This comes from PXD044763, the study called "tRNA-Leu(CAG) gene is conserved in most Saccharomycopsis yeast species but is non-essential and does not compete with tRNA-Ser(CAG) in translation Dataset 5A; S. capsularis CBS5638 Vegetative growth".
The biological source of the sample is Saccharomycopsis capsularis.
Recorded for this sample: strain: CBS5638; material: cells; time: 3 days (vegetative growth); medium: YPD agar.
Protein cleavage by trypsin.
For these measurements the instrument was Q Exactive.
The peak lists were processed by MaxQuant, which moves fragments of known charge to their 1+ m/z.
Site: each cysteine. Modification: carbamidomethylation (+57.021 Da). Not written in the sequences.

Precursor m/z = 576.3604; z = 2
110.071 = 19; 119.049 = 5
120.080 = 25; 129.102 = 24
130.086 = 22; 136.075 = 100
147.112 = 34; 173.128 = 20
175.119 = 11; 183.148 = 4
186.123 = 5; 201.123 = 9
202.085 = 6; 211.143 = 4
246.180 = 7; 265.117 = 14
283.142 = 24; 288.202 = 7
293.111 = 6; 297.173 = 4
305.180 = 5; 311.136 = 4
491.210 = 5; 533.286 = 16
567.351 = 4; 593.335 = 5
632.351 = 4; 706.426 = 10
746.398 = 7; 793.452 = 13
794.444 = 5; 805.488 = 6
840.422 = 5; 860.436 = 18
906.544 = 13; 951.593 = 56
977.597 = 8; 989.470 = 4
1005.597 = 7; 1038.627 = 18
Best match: LSPLRPEIVK
Probability correct: 99%
Runners-up: none
Mods: none | Share of listed intensity explained: 41% | Bonds covered: 5 of 9 | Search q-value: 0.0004 | Precursor neutral mass: 1150.706 Da
Fragment ions: {"147.112": "y1", "246.180": "y2", "951.593": "y8", "1038.627": "y9", "201.123": "b2", "793.452": "b7", "906.544": "b8", "1005.597": "b9", "129.102": "y1-H2O", "130.086": "y1-NH3", "173.128": "a2", "593.335": "internal PLRPE"}